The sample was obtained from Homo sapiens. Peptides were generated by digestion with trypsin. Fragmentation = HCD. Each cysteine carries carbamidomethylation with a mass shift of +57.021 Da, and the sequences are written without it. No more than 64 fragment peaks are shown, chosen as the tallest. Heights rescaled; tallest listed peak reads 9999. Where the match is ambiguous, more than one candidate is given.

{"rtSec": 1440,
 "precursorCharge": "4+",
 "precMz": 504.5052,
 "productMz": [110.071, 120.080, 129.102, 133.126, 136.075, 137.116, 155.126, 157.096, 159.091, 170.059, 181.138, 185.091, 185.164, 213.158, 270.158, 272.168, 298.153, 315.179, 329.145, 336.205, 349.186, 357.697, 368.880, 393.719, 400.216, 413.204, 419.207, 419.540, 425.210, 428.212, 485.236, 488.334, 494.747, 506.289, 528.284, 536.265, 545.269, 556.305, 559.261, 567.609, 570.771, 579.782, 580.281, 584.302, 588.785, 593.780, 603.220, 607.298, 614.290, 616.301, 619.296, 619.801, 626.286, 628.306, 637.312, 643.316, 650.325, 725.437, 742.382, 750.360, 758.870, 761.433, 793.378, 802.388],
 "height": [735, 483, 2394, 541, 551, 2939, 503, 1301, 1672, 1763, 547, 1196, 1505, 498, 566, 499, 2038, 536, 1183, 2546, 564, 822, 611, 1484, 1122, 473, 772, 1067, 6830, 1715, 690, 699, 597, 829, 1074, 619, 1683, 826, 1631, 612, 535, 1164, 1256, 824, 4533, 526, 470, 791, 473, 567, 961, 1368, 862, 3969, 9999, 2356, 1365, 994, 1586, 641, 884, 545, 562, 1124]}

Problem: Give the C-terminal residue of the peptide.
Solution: The residue is arginine (R).

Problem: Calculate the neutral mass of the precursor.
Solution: In daltons, 2013.992, from (m/z − 1.00728) × 4.

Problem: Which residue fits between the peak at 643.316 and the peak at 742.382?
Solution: gap=99.066; residue=valine (V); residue mass=99.068

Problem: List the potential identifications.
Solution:
  WKPSSGVPSTSDDSRRPR: confident

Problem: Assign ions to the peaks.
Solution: 272.168 y2, 336.205 y5^2, 393.719 y6^2, 494.747 y8^2, 545.269 y9^2, 588.785 y10^2, 637.312 y11^2, 425.210 y11^3, 758.870 y14^2, 802.388 y15^2, 567.609 y16^3, 315.179 b2, 643.316 b6, 742.382 b7, 536.265 y9-H2O^2, 579.782 y10-H2O^2, 628.306 y11-H2O^2, 750.360 y14-NH3^2, 793.378 y15-H2O^2, 298.153 b2-NH3, 626.286 b6-NH3, 129.102 int(GV-CO), 157.096 int(GV), 185.091 int(PS), 329.145 int(PSSG), 400.216 int(KPSS), 428.212 int(PSSGV), 603.220 int(PSTSDD), 159.091 W immonium, 580.281 y10-H2O^2 iso1

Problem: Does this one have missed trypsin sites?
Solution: Uncut after R15; total 1.

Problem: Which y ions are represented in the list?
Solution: y2, y5, y6, y8, y9, y10, y11, y14, y15 and y16.